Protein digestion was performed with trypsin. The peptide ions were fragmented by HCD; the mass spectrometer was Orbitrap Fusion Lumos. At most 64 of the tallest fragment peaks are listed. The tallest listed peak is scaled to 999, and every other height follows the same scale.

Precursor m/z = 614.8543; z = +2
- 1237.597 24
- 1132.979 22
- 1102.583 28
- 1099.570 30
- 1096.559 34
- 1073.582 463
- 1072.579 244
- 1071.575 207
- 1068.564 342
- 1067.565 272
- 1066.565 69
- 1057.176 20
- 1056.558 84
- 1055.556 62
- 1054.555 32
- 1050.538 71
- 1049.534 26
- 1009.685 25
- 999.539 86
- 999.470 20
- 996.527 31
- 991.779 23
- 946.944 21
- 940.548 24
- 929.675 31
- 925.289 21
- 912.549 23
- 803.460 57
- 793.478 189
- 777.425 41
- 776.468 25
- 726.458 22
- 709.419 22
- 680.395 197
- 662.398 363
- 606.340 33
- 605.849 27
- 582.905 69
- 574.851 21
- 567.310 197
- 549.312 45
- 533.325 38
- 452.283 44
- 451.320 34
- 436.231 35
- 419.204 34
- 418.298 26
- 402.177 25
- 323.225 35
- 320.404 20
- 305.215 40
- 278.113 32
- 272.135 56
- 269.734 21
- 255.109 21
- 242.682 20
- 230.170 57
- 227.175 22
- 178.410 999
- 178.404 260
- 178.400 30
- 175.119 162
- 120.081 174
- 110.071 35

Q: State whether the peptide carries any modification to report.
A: Yes. Mods: a TMTpro tag on the N-terminus.

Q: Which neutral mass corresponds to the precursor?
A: Result 1227.694 Da; calc: (m/z − 1.00728) × 2.

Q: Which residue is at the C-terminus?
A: R, that is, arginine.

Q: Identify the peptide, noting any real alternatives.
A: (tmtpro)-FDILFNR
How sure: secure, 99%

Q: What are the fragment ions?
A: immonium F 120.081, y1 175.119, y2-NH3 272.135, whole tag 305.215, y3-NH3 419.204, y3 436.231, b1 452.283, y4 549.312, b2 567.310, parent-H2O++ 605.849, parent-NH3++ 606.340, y5 662.398, b3 680.395, y6 777.425, b4 793.478, a5 912.549, b5 940.548

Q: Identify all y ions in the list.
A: y1, y3, y4, y5 and y6.

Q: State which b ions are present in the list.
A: b1, b2, b3, b4 and b5.